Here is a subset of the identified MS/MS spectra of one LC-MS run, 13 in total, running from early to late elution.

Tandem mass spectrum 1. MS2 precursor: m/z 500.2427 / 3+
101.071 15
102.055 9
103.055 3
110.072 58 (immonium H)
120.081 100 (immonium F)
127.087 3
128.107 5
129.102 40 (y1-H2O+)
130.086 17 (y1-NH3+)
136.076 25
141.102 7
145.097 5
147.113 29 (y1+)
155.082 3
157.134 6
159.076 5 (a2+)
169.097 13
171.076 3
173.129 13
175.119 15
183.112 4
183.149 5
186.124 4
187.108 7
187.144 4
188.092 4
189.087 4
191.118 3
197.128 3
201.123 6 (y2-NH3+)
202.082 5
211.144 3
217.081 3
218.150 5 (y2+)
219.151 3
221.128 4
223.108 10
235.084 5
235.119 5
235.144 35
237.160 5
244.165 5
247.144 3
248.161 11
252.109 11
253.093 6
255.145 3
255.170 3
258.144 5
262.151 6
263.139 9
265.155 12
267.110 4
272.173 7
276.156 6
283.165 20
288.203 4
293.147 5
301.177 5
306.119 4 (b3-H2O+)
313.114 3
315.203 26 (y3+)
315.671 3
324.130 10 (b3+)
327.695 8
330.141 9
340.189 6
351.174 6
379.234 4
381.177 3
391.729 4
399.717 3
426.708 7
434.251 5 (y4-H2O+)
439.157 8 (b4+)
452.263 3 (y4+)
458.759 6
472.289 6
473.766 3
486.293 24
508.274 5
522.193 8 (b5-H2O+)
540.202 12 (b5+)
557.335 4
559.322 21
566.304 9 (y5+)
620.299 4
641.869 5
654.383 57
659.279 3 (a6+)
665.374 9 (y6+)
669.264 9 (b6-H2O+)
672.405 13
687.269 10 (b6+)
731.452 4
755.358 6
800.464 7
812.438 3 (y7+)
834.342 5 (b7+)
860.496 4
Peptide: DAHDTFFVNHPAK (very high)
Molecular formula: C68H95N19O20
Backbone bonds with an ion: 10 of 12
Residues whose order the peaks leave open: D1-H3

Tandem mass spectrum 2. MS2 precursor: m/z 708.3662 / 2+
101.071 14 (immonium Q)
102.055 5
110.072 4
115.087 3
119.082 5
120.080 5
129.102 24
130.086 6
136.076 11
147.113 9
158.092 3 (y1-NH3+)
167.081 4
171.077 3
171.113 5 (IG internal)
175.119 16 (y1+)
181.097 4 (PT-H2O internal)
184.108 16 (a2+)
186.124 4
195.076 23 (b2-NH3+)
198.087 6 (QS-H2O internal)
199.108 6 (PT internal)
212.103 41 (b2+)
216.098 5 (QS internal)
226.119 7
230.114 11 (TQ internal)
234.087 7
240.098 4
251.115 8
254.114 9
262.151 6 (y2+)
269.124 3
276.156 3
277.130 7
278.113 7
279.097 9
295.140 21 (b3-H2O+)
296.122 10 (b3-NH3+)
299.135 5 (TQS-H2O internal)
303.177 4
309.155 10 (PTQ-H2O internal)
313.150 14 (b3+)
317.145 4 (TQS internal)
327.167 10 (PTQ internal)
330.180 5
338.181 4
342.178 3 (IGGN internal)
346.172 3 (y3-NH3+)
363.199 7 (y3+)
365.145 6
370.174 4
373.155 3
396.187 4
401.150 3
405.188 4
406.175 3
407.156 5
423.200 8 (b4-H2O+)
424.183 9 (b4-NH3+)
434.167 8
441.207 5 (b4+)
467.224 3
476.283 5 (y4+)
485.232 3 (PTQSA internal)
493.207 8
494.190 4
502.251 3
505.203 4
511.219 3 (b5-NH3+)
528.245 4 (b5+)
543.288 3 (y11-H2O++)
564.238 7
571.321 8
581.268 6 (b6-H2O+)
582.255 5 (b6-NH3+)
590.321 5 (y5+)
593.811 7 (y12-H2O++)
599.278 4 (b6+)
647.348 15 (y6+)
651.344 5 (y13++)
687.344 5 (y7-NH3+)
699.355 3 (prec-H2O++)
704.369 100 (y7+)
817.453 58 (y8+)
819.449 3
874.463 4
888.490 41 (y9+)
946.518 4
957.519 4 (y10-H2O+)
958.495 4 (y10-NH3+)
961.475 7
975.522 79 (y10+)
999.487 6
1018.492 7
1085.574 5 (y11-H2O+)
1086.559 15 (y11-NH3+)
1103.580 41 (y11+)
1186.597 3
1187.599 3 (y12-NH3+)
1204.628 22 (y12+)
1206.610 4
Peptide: NPTQSAIGGNLTSR (very high)
Molecular formula: C57H98N20O22
Backbone bonds with an ion: 13 of 13
Residues whose order the peaks leave open: none

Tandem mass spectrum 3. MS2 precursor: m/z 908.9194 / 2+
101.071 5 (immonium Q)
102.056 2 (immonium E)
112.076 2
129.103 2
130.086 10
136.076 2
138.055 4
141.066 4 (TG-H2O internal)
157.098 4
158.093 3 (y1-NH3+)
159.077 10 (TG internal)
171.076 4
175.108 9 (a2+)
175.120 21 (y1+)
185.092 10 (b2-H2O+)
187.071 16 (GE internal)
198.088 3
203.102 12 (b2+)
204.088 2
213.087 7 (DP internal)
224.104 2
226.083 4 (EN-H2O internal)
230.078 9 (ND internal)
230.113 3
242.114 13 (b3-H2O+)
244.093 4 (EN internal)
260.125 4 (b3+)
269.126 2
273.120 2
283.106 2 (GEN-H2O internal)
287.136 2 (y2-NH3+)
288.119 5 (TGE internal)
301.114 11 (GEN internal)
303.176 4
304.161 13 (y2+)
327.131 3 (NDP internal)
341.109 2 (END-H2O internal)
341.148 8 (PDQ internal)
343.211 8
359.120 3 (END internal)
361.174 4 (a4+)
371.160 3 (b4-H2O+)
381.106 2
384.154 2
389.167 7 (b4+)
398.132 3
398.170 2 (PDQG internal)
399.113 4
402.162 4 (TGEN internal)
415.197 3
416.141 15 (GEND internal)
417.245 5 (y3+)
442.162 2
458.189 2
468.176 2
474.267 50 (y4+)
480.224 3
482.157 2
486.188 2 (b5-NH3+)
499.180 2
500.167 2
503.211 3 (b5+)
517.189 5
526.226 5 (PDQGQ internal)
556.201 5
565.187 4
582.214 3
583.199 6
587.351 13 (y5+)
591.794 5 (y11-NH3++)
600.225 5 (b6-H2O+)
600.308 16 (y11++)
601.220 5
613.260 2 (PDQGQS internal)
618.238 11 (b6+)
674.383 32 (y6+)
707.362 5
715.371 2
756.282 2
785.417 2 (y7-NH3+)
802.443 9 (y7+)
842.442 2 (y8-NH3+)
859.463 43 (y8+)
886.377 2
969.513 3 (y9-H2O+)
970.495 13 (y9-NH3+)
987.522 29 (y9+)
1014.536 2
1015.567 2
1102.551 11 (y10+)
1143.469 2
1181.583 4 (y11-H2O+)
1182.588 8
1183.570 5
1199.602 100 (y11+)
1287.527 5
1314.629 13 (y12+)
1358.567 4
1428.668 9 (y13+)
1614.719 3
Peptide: TTGENDPDQGQSIGLER (very high)
Molecular formula: C72H117N23O32
Backbone bonds with an ion: 15 of 16
Residues whose order the peaks leave open: none
Further peaks fit a co-eluting peptide: GSQGMASGAADQYDMSSR [z=2] - b3+ 273.120, y4+ 480.224, y7+ 886.377, y10+ 1143.469, y12+ 1287.527, y13+ 1358.567

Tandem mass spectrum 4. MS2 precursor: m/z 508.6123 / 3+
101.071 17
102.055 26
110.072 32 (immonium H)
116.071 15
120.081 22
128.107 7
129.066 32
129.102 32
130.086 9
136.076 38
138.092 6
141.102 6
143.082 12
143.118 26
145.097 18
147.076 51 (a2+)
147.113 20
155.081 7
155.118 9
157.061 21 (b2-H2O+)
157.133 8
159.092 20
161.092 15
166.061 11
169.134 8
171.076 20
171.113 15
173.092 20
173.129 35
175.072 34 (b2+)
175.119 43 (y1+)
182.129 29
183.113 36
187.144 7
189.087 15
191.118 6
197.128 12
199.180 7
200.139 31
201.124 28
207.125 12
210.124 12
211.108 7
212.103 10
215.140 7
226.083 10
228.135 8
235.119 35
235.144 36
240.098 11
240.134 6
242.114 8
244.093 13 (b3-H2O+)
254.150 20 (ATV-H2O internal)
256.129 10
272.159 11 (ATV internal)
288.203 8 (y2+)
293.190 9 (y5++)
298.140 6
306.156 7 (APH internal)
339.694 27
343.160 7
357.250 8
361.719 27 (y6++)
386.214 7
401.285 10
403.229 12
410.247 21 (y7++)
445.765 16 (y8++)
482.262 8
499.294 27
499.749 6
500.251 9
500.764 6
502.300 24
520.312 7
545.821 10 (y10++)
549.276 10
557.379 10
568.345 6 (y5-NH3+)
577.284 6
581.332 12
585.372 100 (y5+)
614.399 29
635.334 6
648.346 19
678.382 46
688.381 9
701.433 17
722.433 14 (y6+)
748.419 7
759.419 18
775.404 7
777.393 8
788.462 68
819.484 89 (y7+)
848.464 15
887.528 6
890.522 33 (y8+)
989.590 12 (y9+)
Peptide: SSSTATVAPHPLSLR (very high)
Molecular formula: C65H110N20O22
Backbone bonds with an ion: 9 of 14
Residues whose order the peaks leave open: S3-A5, P11-S13

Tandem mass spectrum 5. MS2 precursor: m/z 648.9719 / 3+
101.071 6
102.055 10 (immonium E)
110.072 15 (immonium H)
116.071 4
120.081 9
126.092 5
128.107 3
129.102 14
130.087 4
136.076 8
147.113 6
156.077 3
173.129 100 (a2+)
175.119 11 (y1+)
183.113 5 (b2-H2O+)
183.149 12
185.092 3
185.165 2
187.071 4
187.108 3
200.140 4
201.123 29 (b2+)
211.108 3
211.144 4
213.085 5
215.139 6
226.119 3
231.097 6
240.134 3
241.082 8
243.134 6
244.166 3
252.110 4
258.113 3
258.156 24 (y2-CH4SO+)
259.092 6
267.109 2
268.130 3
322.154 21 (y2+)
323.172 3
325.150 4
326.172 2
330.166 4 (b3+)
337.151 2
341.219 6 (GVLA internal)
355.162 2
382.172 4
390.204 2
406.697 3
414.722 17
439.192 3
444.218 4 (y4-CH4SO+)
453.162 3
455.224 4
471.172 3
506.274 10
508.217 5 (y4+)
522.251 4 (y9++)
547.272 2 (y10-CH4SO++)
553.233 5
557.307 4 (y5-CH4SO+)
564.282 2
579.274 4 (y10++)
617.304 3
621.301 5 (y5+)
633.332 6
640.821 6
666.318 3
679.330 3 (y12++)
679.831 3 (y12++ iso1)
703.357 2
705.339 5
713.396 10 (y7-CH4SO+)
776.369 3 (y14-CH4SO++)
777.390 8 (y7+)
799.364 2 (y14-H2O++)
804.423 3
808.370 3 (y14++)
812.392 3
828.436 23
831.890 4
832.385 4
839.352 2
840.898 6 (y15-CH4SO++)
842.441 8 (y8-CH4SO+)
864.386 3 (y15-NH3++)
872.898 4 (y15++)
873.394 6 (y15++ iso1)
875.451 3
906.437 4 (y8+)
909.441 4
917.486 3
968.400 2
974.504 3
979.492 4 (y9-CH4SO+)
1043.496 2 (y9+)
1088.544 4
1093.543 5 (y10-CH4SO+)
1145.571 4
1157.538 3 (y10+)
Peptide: SLEEETVNHEGVLADM[+15.9949]R (very high)
Molecular formula: C79H129N23O32S
Backbone bonds with an ion: 11 of 16
Residues whose order the peaks leave open: S1-L2, T6-V7, G11-V12, A14-D15

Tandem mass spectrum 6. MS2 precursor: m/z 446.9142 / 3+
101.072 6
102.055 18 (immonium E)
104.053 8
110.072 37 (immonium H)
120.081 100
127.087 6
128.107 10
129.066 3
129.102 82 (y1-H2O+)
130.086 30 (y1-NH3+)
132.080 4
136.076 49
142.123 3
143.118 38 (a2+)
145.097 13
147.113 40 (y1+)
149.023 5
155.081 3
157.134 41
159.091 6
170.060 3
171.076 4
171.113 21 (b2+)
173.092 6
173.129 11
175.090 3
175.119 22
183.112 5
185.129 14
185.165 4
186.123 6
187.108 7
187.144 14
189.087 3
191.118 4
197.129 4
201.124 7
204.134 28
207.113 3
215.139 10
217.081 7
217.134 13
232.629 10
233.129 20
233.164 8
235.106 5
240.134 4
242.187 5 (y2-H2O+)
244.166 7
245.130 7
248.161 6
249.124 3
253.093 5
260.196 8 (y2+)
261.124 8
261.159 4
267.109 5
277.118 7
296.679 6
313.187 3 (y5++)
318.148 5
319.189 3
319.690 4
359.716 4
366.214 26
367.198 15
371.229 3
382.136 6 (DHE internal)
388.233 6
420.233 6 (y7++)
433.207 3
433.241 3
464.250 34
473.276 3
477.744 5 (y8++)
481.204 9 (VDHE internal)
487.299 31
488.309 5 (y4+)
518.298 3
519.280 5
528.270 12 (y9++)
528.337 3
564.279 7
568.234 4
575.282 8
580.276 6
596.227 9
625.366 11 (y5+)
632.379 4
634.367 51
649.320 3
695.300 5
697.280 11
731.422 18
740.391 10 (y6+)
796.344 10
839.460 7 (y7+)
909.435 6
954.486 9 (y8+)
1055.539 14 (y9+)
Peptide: VAITDVDHEVLK (very high)
Molecular formula: C59H99N15O20
Backbone bonds with an ion: 9 of 11
Residues whose order the peaks leave open: V1-A2, E9-V10

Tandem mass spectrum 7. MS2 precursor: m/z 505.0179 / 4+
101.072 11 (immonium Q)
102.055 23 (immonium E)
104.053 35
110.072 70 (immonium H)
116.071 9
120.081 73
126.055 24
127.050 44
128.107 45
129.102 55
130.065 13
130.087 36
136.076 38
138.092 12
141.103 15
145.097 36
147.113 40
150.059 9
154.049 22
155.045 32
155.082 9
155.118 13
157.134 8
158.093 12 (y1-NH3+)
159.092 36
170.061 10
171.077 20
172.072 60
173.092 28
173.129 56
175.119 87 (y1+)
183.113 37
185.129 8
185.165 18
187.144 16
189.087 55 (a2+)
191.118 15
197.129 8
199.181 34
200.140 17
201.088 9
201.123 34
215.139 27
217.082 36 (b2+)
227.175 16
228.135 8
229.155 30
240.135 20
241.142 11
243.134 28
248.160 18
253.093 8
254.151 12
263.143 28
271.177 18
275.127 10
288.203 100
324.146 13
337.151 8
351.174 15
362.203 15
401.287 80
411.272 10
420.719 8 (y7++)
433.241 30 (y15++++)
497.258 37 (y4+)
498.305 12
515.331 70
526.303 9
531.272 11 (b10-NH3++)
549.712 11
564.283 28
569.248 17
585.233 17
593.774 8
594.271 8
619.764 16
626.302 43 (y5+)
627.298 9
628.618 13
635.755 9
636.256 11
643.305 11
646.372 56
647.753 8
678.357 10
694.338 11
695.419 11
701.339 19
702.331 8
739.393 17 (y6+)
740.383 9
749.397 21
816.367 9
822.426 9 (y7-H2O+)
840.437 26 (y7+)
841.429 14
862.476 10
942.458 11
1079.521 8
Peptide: SEAEINHIALVTLEGHQR (high)
Molecular formula: C86H141N27O29
Backbone bonds with an ion: 7 of 17
Residues whose order the peaks leave open: S1-E2, E4-V11, G15-Q17

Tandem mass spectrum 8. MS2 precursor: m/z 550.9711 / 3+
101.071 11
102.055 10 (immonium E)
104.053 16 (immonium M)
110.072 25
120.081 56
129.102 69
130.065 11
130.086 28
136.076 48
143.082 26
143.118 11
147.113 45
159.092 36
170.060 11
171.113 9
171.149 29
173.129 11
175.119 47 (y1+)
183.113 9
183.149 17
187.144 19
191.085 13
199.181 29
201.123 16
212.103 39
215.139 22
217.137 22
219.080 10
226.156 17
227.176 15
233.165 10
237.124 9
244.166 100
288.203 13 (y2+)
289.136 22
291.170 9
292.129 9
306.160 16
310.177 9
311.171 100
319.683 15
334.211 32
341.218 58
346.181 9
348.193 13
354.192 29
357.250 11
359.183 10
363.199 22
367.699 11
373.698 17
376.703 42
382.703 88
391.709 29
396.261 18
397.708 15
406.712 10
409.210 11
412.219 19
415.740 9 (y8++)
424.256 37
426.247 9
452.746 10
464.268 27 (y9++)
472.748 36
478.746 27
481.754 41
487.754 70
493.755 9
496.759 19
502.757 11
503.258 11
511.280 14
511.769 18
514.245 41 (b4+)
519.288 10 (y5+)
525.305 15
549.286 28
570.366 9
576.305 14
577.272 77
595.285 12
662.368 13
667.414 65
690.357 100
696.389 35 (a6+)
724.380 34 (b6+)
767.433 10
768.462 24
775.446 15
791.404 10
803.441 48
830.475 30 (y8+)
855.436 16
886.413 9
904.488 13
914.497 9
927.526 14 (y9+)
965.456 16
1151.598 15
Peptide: REPMPLPPTLSGSLR (high)
Molecular formula: C72H123N21O21S
Backbone bonds with an ion: 6 of 14
Residues whose order the peaks leave open: R1-M4, P5-L6, P8-L10, S11-S13

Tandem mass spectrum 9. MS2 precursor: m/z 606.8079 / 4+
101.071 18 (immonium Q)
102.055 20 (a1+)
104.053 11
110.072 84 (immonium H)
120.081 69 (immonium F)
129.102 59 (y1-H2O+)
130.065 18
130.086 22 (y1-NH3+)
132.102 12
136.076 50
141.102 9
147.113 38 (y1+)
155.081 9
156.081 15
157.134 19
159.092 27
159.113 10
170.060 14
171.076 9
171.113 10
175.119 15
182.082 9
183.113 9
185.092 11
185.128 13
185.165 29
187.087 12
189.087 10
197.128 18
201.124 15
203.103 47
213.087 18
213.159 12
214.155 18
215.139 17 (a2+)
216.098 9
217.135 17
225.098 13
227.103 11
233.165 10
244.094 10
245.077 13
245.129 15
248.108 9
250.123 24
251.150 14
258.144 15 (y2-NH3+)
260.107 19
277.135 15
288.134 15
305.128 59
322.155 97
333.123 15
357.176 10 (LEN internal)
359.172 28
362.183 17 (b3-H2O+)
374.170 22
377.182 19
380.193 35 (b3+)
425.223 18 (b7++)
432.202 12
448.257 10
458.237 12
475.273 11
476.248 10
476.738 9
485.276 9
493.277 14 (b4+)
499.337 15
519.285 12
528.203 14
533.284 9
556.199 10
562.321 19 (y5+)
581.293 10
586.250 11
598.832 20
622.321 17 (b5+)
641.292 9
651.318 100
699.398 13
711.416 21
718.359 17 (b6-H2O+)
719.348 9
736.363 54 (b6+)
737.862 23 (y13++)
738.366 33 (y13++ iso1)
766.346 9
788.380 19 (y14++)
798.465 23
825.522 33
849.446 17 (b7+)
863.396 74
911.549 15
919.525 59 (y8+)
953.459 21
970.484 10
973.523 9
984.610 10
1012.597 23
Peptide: ELHLENITSEDSHPFISLSQK (very high)
Molecular formula: C106H166N28O37
Backbone bonds with an ion: 9 of 20
Residues whose order the peaks leave open: E1-H3, S9-H13, P14-I16, S17-Q20

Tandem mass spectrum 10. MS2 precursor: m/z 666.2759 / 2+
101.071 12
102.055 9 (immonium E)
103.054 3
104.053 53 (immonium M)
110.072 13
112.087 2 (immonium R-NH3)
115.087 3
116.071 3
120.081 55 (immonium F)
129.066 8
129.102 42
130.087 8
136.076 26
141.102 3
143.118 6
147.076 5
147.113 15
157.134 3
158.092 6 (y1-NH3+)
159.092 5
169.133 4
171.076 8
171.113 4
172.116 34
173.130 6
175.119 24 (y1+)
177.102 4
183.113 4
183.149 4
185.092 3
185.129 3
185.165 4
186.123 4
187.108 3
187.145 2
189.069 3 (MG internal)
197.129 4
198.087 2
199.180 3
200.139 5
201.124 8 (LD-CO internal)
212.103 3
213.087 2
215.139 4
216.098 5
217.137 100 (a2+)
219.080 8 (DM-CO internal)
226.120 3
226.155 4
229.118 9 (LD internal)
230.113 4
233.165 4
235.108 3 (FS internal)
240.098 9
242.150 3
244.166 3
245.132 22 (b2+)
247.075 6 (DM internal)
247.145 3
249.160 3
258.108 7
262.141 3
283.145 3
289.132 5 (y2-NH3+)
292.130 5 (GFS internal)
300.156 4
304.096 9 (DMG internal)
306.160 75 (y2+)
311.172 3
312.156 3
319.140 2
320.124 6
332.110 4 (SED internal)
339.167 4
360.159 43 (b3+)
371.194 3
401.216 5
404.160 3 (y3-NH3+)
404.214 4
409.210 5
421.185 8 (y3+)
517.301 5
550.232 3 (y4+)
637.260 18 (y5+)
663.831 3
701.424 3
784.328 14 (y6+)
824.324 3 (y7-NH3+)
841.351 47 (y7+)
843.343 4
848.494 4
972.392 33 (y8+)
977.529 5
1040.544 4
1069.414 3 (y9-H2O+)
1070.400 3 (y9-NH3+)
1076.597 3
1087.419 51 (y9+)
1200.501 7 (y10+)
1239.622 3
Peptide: MLDMGFSEDMR (very high)
Molecular formula: C54H86N14O19S3
Backbone bonds with an ion: 10 of 10
Residues whose order the peaks leave open: none

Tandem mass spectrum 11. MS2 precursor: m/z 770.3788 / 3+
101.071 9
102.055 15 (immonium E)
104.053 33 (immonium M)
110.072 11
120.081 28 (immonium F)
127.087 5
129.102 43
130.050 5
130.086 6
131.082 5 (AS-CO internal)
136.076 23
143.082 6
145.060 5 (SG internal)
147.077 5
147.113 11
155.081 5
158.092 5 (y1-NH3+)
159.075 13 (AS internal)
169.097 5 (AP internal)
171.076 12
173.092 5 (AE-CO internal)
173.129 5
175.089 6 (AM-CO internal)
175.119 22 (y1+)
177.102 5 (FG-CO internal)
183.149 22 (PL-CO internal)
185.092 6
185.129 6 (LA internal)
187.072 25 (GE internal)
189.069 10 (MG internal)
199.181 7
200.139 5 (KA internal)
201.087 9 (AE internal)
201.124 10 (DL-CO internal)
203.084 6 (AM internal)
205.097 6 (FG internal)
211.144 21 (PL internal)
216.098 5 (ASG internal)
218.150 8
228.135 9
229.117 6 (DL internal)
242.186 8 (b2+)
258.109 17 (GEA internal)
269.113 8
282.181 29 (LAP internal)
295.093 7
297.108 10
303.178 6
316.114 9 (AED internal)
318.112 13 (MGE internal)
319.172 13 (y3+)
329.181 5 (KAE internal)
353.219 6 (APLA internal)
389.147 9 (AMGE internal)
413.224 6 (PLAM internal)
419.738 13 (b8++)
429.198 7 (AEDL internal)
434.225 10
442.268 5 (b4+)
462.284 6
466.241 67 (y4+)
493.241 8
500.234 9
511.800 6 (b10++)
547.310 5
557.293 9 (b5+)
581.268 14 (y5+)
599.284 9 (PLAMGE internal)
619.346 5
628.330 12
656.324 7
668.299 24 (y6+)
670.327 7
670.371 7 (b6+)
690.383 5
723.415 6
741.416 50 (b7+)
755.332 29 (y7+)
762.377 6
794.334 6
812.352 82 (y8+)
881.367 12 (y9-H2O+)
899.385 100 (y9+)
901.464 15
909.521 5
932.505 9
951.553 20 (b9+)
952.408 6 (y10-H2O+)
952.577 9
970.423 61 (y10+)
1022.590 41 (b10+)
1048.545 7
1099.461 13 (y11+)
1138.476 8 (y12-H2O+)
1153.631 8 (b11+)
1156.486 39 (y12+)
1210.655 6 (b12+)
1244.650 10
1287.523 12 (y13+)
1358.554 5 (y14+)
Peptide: LKAEDLAPLAMGEASGSSDFGSR (very high)
Molecular formula: C97H157N27O36S
Backbone bonds with an ion: 19 of 22
Residues whose order the peaks leave open: L1-K2, A3-E4, G21-S22

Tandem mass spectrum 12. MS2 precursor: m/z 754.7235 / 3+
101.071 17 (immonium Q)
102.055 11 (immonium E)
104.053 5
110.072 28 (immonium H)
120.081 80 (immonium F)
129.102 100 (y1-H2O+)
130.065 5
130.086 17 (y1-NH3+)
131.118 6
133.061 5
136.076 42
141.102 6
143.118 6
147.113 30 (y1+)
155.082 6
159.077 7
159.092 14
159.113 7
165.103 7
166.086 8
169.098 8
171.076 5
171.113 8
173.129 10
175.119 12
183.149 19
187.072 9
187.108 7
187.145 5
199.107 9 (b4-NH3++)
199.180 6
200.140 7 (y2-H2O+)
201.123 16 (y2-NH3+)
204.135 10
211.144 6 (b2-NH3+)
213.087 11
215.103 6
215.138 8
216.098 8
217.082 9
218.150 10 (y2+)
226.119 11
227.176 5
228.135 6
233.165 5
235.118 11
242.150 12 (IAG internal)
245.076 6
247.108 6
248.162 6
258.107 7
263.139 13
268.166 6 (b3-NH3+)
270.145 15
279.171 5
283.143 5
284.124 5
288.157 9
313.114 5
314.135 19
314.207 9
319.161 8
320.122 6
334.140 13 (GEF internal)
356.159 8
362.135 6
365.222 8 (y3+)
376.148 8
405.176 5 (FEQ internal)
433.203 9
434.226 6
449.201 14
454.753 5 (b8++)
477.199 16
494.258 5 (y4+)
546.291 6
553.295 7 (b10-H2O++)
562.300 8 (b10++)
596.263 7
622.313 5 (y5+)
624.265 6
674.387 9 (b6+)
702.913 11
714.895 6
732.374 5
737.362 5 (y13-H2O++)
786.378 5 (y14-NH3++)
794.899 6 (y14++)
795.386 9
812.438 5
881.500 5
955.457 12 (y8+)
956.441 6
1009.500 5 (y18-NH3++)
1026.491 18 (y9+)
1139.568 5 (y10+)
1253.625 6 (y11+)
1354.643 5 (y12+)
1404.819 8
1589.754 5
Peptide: KVGEFLPHTNIAGFEQEFAK (very high)
Molecular formula: C105H156N26O30
Backbone bonds with an ion: 11 of 19
Residues whose order the peaks leave open: K1-L6, P7-H8, G13-E15

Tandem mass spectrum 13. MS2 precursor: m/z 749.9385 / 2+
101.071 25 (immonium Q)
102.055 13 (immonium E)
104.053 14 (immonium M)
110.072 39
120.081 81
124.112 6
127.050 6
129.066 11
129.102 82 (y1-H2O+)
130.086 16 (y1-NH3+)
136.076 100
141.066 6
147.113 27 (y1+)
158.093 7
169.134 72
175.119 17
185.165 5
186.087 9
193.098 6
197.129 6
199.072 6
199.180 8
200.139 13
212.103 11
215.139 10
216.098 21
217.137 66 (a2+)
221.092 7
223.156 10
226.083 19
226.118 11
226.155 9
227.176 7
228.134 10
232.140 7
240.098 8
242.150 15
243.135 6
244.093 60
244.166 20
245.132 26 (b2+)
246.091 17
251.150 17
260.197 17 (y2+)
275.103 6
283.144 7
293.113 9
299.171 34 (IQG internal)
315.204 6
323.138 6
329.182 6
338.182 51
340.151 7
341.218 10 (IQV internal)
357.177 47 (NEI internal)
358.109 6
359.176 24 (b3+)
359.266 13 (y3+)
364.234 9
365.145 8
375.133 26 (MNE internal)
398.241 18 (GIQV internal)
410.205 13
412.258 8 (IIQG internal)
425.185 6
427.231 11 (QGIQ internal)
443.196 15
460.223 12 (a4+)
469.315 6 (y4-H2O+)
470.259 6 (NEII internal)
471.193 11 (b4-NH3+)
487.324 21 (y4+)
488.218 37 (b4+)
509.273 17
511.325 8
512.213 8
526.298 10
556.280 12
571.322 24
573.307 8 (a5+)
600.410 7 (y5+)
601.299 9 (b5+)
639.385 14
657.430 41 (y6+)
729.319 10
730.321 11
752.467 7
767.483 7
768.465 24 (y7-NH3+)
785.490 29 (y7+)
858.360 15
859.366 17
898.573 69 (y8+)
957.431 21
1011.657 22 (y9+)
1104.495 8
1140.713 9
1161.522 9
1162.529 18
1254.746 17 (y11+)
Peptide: LMNEIIQGIQVIK (very high)
Molecular formula: C67H119N17O19S
Backbone bonds with an ion: 11 of 12
Residues whose order the peaks leave open: L1-M2

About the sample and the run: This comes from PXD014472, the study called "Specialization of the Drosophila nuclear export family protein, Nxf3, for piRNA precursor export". organism=Drosophila melanogaster. Recorded for this sample: strain: w1118; material: ovary; genotype: wild type (control); time: 3-5 days old; treatment: Nxf3 immunoprecipitation; extract: anti-Nxf3 immunoprecipitate, on-bead trypsin digest. The digest was prepared with trypsin. MS2 spectra: HCD, acquired on Q Exactive HF.